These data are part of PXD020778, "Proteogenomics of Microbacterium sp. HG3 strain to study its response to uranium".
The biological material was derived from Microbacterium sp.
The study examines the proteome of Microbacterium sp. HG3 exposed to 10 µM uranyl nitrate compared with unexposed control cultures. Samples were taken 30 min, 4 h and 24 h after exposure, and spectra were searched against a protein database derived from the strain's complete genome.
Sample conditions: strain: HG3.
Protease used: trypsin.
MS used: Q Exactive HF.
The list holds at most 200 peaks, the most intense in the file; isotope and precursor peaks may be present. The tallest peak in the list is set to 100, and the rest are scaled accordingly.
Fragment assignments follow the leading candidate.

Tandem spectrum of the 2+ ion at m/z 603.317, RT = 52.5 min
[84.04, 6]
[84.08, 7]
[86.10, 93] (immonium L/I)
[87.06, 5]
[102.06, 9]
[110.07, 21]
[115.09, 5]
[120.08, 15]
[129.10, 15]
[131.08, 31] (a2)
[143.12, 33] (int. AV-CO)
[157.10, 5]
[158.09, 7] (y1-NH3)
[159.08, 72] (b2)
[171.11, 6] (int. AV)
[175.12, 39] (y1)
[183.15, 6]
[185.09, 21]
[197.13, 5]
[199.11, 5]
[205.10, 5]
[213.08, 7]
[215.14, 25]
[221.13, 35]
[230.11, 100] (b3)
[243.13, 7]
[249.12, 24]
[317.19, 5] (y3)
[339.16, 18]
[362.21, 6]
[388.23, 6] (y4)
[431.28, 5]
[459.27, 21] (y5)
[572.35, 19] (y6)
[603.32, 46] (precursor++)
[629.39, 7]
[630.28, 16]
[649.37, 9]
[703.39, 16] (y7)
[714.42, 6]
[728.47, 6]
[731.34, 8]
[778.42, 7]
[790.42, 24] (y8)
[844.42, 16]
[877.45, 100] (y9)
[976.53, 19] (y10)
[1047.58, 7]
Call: SAAVSSMLAAAAR
Chance of being right: 99%
Close rivals: n/a
Calculated monoisotopic mass: 1204.6234 Da
Bonds covered: 10 of 12
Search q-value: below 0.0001